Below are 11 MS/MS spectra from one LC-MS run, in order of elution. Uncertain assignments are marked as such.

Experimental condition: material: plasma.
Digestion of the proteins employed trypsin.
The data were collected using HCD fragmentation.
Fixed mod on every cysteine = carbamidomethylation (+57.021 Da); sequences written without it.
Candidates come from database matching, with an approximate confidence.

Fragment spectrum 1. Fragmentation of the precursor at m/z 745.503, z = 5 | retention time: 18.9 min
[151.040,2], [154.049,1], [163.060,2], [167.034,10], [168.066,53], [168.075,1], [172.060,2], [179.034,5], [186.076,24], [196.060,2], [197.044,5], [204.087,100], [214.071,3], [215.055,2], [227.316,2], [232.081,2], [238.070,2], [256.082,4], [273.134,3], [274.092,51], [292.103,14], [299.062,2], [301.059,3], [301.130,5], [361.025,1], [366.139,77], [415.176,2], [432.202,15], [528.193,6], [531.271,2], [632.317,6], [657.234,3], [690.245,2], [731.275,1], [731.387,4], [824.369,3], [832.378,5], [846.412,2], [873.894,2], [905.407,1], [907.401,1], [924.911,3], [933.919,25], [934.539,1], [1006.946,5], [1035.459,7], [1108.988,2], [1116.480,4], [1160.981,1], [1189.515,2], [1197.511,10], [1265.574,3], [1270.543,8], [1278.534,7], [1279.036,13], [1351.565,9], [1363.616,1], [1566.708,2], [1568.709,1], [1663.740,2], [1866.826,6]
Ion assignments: y3 +PCR (432.202), y4 +V (531.271), y5 +T (632.317), y6 +V (731.387), y7 +D (846.412), y12 (1363.616), b2 +HY (301.130), y3-NH3 (415.176), a2 (273.134), HexNAc-2H2O (168.066), HexNAc-H2O (186.076), HexNAc (204.087), NeuAc-H2O (274.092), NeuAc (292.103), HexHexNAc (366.139), Hex2HexNAc (528.193), HexHexNAcNeuAc (657.234), Y0(2+) (832.378), Y1(2+) (933.919), Y1+Fuc(2+) (1006.946), Y2(2+) (1035.459), Y4(2+) (1197.511), Y5(2+) (1278.534), Y0 (1663.740), Y1 (1866.826), Y5(2+) isotope (1279.036)
Suggested sequence: HYTN[Glycan:HexNAc4Hex5Fuc1NeuAc1]SSQDVTVPCR
Probability: 0.90

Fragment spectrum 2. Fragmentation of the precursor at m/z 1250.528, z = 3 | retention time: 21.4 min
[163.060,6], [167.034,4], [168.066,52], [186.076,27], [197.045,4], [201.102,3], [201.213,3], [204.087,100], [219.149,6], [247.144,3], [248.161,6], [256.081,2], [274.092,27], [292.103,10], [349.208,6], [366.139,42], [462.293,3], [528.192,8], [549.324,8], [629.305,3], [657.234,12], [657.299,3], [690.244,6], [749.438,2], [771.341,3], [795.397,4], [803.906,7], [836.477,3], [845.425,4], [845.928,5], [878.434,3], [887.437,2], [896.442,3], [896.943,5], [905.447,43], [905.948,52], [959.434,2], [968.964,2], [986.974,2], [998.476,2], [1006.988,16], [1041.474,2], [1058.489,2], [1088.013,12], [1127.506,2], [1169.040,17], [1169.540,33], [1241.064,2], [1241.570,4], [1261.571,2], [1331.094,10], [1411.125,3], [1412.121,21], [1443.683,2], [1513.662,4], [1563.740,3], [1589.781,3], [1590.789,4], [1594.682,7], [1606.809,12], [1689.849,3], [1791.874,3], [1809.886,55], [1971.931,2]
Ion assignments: y2 +TK (248.161), y3 +T (349.208), y4 +L (462.293), y5 +S (549.324), y7 +TV (749.438), y8 +S (836.477), b2 +FV (247.144), b6 (657.299), b7 +N (771.341), b10 +STV (1058.489), b11-H2O (1127.506), b12-NH3 (1241.570), b14-NH3 (1443.683), a2 (219.149), a6 (629.305), HexNAc-2H2O (168.066), HexNAc-H2O (186.076), HexNAc (204.087), NeuAc-H2O (274.092), NeuAc (292.103), HexHexNAc (366.139), Hex2HexNAc (528.192), HexHexNAcNeuAc (657.234), Y0(2+) (803.906), Y1(2+) (905.447), Y2(2+) (1006.988), Y3(2+) (1088.013), Y4(2+) (1169.040), Y0 (1606.809), Y1 (1809.886), Y1(2+) isotope (905.948), Y4(2+) isotope (1169.540)
Suggested sequence: FVEGSHNSTVSLTTK carrying about 2142 Da of N-glycan of unsettled composition, taking the precursor as the M+1 isotope peak
Probability: 0.90

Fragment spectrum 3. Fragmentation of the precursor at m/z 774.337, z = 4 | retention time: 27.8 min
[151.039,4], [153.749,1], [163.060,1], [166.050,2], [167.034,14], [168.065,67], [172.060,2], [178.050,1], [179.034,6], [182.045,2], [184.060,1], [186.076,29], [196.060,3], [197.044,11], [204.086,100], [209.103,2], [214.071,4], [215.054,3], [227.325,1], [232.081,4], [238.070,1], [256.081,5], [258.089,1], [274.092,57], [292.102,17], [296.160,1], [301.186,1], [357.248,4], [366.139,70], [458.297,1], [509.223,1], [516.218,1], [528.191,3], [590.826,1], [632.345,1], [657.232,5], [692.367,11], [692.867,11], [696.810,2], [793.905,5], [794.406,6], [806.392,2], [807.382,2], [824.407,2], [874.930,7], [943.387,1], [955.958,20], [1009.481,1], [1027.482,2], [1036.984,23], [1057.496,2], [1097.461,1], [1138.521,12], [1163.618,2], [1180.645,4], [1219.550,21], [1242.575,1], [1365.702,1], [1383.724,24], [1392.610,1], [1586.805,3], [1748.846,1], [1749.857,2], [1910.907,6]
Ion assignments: y3 +PLK (357.248), y4 +T (458.297), b2 +HA (209.103), b4 +NW (509.223), b7 +TLT (824.407), b7-H2O (806.392), b7-NH3 (807.382), HexNAc-2H2O (168.065), HexNAc-H2O (186.076), HexNAc (204.086), NeuAc-H2O (274.092), NeuAc (292.102), HexHexNAc (366.139), Hex2HexNAc (528.191), Y0(2+) (590.826), HexHexNAcNeuAc (657.232), Y1(2+) (692.367), Y2(2+) (793.905), Y3(2+) (874.930), Y4(2+) (955.958), Y5(2+) (1036.984), Y0 (1180.645), Y1 (1383.724), Y2 (1586.805), Y3 (1748.846), Y4 (1910.907), Y1(2+) isotope (692.867), Y2(2+) isotope (794.406), Y3 isotope (1749.857)
Suggested sequence: HAN[Glycan:HexNAc4Hex5NeuAc1]WTLTPLK
Probability: 0.90

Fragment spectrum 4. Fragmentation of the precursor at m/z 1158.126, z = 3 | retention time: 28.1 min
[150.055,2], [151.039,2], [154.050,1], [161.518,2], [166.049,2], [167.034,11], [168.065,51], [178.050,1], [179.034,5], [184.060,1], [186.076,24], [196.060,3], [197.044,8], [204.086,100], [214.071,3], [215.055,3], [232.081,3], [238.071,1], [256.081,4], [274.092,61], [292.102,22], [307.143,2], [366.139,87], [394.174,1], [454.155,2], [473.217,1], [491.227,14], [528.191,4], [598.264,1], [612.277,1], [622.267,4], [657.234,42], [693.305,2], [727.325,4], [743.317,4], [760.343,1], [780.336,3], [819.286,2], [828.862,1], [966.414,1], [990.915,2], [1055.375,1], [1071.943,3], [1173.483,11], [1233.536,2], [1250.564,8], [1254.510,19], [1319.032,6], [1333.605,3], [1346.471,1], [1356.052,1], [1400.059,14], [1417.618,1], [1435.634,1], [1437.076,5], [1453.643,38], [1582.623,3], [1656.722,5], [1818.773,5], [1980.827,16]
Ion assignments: y2 +CK (307.143), y3 +S (394.174), y4 +P (491.227), y5 +M (622.267), y6 +A (693.305), y7 +S (780.336), y8 +W (966.414), b7 (760.343), y4-H2O (473.217), b6-NH3 (612.277), b7-NH3 (743.317), HexNAc-2H2O (168.065), HexNAc-H2O (186.076), HexNAc (204.086), NeuAc-H2O (274.092), NeuAc (292.102), HexHexNAc (366.139), Hex2HexNAc (528.191), HexHexNAcNeuAc (657.234), Y1(2+) (727.325), Y2(2+) (828.862), Y4(2+) (990.915), Y5(2+) (1071.943), Y0 (1250.564), Y1 (1453.643), Y2 (1656.722), Y3 (1818.773), Y4 (1980.827)
Suggested sequence: LGNWSAMPSCK, glycosylated (about 2222 Da of glycan, composition uncertain)
Probability: 0.90

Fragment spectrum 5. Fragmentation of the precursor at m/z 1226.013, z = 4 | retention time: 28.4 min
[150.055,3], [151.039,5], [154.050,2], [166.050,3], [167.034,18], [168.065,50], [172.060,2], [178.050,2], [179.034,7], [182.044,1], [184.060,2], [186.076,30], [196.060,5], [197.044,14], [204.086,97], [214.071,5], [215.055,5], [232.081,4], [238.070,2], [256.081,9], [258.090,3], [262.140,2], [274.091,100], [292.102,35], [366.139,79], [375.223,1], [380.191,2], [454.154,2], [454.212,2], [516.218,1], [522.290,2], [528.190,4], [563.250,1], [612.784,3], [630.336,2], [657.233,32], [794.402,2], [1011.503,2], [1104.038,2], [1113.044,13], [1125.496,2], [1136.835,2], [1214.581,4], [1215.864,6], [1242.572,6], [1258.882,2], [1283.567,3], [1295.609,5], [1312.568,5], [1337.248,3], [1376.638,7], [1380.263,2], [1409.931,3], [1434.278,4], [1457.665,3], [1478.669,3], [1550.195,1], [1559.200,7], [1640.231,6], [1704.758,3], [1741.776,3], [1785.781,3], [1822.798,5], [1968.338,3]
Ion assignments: y2 +DK (262.140), y3 +L (375.223), y4 +F (522.290), y7 +SNA (794.402), b3 +ELH (380.191), b5 +HL (630.336), HexNAc-2H2O (168.065), HexNAc-H2O (186.076), HexNAc (204.086), NeuAc-H2O (274.091), NeuAc (292.102), HexHexNAc (366.139), Hex2HexNAc (528.190), HexHexNAcNeuAc (657.233), Y0(2+) (1011.503), Y1(2+) (1113.044), Y2(2+) (1214.581), Y3(2+) (1295.609), Y4(2+) (1376.638), Y5(2+) (1457.665)
Suggested sequence: ELHHLQEQNVSNAFLDK with an N-glycan of about 2879 Da, composition not settled
Probability: 0.90

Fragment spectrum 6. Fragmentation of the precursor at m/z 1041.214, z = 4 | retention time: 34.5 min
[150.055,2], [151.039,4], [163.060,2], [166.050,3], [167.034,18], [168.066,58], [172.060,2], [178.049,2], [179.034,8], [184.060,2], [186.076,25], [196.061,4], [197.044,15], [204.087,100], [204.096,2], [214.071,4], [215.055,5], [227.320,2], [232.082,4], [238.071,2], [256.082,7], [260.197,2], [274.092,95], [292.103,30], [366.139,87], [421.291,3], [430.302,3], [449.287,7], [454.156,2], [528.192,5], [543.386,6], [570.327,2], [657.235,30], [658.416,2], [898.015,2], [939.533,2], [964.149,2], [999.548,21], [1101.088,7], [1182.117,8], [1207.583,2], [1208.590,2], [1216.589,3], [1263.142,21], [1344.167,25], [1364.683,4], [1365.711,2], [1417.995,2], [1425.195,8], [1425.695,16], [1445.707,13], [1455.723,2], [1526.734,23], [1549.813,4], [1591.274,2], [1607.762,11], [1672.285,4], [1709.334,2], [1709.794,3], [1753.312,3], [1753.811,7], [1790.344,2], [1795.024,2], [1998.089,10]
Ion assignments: y2 +IK (260.197), y4 +GL (430.302), y5 +I (543.386), y6 +D (658.416), b4 (449.287), b12 (1365.711), a4 (421.291), HexNAc-2H2O (168.066), HexNAc-H2O (186.076), HexNAc (204.087), NeuAc-H2O (274.092), NeuAc (292.103), HexHexNAc (366.139), Hex2HexNAc (528.192), HexHexNAcNeuAc (657.235), Y0(2+) (898.015), Y1(2+) (999.548), Y2(2+) (1101.088), Y3(2+) (1182.117), Y4(2+) (1263.142), Y5(2+) (1344.167), Y0 (1795.024), Y1 (1998.089)
Suggested sequence: VVLHPN[Glycan:HexNAc4Hex6NeuAc2]YSQVDIGLIK
Probability: 0.90

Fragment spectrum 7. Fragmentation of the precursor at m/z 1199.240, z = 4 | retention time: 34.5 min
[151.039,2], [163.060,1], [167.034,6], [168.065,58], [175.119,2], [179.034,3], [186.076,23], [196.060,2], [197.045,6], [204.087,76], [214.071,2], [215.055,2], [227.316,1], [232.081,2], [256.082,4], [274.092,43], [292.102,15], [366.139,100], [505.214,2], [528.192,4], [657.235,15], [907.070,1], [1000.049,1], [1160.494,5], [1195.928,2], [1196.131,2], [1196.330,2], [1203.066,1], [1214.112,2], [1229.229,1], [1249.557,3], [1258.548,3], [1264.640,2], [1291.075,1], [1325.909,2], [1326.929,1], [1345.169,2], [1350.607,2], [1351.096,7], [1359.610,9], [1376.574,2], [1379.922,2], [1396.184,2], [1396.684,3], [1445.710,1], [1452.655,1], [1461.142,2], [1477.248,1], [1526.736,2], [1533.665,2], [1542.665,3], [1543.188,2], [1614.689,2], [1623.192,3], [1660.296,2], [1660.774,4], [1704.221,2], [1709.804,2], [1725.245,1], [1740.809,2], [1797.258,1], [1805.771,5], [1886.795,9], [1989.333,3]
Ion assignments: no assignments
Suggested sequence: unassigned

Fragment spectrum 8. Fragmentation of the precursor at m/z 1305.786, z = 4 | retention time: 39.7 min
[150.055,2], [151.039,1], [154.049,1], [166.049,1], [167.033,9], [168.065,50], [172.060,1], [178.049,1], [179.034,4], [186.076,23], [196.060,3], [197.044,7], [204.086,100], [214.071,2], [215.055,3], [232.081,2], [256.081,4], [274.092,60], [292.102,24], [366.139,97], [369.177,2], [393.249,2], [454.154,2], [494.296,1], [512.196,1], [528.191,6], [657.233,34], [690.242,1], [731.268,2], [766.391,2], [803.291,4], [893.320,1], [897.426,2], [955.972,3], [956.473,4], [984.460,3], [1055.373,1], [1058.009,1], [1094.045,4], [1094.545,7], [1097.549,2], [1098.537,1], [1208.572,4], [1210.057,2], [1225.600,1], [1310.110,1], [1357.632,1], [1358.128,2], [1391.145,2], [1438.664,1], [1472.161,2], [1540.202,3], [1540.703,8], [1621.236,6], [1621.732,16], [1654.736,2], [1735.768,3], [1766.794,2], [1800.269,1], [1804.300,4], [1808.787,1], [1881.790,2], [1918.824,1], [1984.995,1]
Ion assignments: y3 +FVK (393.249), y7 (766.391), y8 +M (897.426), y9 +S (984.460), y10 +L (1097.549), y11 +Q (1225.600), y11-NH3 (1208.572), HexNAc-2H2O (168.065), HexNAc-H2O (186.076), HexNAc (204.086), NeuAc-H2O (274.092), NeuAc (292.102), HexHexNAc (366.139), HexHexNAcFuc (512.196), Hex2HexNAc (528.191), HexHexNAcNeuAc (657.233), Y2(2+) (1310.110), Y3(2+) (1391.145), Y4(2+) (1472.161)
Suggested sequence: TLN[Glycan:HexNAc5Hex6Fuc1NeuAc3]QSSDELQLSMGNAMFVK
Probability: 0.90

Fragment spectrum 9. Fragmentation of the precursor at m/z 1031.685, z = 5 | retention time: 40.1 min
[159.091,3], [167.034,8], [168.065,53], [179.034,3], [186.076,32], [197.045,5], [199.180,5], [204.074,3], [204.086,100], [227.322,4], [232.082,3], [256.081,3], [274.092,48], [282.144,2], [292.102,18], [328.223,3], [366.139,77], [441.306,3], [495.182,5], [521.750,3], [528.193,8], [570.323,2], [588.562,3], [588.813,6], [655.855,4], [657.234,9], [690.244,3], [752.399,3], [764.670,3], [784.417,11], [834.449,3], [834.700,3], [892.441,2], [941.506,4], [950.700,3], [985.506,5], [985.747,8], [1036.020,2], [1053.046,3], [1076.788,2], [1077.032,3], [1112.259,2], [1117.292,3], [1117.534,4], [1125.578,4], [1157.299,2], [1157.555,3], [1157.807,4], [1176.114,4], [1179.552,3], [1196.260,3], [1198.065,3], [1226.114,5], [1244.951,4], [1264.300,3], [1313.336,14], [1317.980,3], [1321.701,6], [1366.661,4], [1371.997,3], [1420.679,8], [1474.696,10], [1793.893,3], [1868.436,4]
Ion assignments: no assignments
Suggested sequence: unassigned

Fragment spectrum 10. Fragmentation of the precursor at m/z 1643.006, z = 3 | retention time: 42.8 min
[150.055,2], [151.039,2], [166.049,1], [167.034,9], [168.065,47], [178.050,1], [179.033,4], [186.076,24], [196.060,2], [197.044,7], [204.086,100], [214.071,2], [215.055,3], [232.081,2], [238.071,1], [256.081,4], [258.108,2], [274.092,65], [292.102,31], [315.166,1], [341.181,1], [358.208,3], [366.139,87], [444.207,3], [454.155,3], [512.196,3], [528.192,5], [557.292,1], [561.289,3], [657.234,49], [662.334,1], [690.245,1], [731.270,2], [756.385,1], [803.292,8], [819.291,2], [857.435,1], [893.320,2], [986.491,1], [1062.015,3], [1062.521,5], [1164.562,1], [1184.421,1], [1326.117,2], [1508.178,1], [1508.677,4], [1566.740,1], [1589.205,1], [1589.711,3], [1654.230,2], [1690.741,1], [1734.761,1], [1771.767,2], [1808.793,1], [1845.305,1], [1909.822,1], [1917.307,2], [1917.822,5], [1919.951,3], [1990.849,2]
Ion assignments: y3 +PNK (358.208), y9 (1164.562), b3 +SVQ (315.166), b4 +E (444.207), b5 +I (557.292), b7 +QA (756.385), b8 +T (857.435), y3-NH3 (341.181), b9-H2O (986.491), HexNAc-2H2O (168.065), HexNAc-H2O (186.076), HexNAc (204.086), NeuAc-H2O (274.092), NeuAc (292.102), HexHexNAc (366.139), HexHexNAcFuc (512.196), Hex2HexNAc (528.192), HexHexNAcNeuAc (657.234), Y1(2+) (1062.015), Y0 (1919.951), int QE (258.108), Y1(2+) isotope (1062.521)
Suggested sequence: SVQEIQATFFYFTPN[Glycan:HexNAc5Hex6Fuc1NeuAc3]K
Probability: 0.90

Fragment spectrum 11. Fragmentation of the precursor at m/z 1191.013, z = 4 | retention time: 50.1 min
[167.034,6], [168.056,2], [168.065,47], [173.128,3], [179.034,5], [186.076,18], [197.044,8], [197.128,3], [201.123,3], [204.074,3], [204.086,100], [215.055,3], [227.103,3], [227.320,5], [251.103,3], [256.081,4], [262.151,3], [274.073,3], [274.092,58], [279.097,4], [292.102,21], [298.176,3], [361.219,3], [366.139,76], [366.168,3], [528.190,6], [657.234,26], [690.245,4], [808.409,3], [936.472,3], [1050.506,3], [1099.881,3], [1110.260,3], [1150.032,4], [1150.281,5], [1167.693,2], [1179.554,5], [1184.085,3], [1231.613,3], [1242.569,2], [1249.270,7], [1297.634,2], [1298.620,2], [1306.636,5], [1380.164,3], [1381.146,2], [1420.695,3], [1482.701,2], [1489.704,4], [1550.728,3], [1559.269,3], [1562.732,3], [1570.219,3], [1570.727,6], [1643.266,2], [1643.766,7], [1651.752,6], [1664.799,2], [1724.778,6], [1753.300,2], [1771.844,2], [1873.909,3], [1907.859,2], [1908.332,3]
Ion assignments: y2 +SR (262.151), y3 +V (361.219), y6 +FNW (808.409), y7 +Q (936.472), y9 +NE (1179.554), y11 +QL (1420.695), HexNAc-2H2O (168.065), HexNAc-H2O (186.076), HexNAc (204.086), NeuAc-H2O (274.092), NeuAc (292.102), HexHexNAc (366.139), Hex2HexNAc (528.190), HexHexNAcNeuAc (657.234), Y1(2+) (1306.636), Y4(2+) (1570.219), int SL-CO (173.128), int SL (201.123), Y4(2+) isotope (1570.727)
Suggested sequence: MLNTSSLLEQLNEQFNWVSR with an N-glycan of about 2352 Da, composition not settled
Probability: 0.90